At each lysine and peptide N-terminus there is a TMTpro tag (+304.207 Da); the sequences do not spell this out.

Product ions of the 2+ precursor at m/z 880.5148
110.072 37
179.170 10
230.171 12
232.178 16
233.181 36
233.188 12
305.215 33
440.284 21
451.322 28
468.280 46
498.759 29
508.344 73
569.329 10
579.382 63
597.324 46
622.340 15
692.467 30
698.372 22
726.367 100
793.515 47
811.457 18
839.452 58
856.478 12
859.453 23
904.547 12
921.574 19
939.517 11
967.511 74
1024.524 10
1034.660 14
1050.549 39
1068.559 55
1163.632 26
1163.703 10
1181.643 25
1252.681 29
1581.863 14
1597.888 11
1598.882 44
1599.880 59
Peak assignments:
mz,ion
451.322,y1+ +K
508.344,y2+ +G
579.382,y3+ +A
692.467,y4+ +L
793.515,y5+ +T
921.574,y6+ +Q
1034.660,y7+ +L
1163.703,y8+ +E
468.280,b1+ +Y
597.324,b2+ +E
726.367,b3+ +E
839.452,b4+ +L
967.511,b5+ +Q
1068.559,b6+ +T
1181.643,b7+ +L
1252.681,b8+ +A
904.547,y6-NH3+
1050.549,b6-H2O+
1163.632,b7-H2O+
440.284,a1+
569.329,a2+
698.372,a3+
811.457,a4+
939.517,a5+
305.215,whole tag
Ranked matches: {"YEELQTLAGK": "firm"}
Modifications: only the fixed ones; Error: +7.8 ppm; Explained intensity: 73%; Backbone bonds with an ion: 9 of 9; Protein match: Keratin, type II cytoskeletal 8 (Krt8, P11679); Organism: Mus musculus; Neutral mass: 1759.015 Da; Order not shown by the fragments: none

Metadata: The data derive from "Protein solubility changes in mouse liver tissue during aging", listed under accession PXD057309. Species of origin: Mus musculus. The sample: run type: fraction series; material: liver; fraction: 48. Proteins were subjected to digestion with trypsin. Instrument: Orbitrap Exploris 480 (fragmentation by HCD).